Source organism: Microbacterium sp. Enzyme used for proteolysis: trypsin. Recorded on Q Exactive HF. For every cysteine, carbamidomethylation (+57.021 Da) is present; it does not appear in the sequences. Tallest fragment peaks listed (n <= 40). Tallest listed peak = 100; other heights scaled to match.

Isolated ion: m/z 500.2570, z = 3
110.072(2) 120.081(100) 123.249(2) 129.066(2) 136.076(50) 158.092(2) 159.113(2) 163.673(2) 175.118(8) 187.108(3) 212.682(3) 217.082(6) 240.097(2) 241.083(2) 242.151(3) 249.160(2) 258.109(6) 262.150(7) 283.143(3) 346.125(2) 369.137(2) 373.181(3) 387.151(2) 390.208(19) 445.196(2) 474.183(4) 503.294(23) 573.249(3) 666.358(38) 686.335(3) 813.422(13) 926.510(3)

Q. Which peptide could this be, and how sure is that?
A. VSEEQLFYLQSR [99%]

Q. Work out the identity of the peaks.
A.
imm. F: 120.081
imm. Y: 136.076
y1-17: 158.092
a2: 159.113
y1: 175.118
b2: 187.108
internal-SE: 217.082
internal-EQ-18: 240.097
internal-QL: 242.151
internal-EQ: 258.109
y2: 262.150
internal-SEE: 346.125
y3-17: 373.181
internal-EEQ: 387.151
y3: 390.208
b4: 445.196
internal-SEEQ: 474.183
y4: 503.294
b5: 573.249
y5: 666.358
b6: 686.335
y6: 813.422
y7: 926.510

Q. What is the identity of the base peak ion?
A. m/z 120.081 is due to imm. F, that is, the immonium ion of phenylalanine.

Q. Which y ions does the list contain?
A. y1, y2, y3, y4, y5, y6 and y7.

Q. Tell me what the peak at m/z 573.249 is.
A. m/z: 573.249 | Ion: b5 | Description: the first 5 residues (VSEEQ), charge 1+

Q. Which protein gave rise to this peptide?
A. Fe-S cluster assembly protein SufB (RSA3_12935, A0A147F5H7, Microbacterium testaceum), residues 417 to 428; the same sequence is also encoded elsewhere (other genes: 5).